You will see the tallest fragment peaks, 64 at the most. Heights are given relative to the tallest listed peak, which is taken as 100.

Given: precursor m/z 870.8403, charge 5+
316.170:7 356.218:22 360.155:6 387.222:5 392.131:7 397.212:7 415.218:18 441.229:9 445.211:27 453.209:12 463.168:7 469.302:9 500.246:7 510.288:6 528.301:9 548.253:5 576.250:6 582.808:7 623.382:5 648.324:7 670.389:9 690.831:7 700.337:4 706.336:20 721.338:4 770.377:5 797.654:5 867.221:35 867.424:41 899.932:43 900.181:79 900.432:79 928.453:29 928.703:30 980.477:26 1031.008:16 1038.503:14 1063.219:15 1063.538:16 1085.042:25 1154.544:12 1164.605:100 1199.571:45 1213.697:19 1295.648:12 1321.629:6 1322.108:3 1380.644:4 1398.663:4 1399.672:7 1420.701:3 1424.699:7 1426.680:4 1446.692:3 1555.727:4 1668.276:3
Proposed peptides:
* ATLEILIPDFVKQTSEEKPKDSEELEYFNHISIEDSR, 60%
Precursor neutral mass: 4349.165 Da
Marked peaks: int(LEI) at 356.218, y3-NH3 at 360.155, a4 at 387.222, b4-H2O at 397.212, b4 at 415.218, int(LEIL) at 469.302, b5-H2O at 510.288, b5 at 528.301, b6-H2O at 623.382, y11²⁺ at 690.831, y6 at 706.336, y19²⁺ at 1154.544, y30³⁺ at 1199.571, y11 at 1380.644
Further peaks fit a co-eluting peptide: AIMEMPSFYSPTLPR (2+, m/z 870.43): b3 at 316.170, b4 at 445.211, b5 at 576.250, y6 at 670.389, y10 at 1164.605, y11 at 1295.648, y13 at 1555.727

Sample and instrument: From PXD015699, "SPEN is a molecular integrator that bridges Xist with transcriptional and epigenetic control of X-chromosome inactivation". The sample was prepared from Mus musculus. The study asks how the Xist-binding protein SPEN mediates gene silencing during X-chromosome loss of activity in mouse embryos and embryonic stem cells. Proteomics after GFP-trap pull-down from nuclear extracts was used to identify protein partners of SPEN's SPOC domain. The enzyme used for digestion was trypsin. Instrument: Q Exactive HF-X; fragmentation: HCD.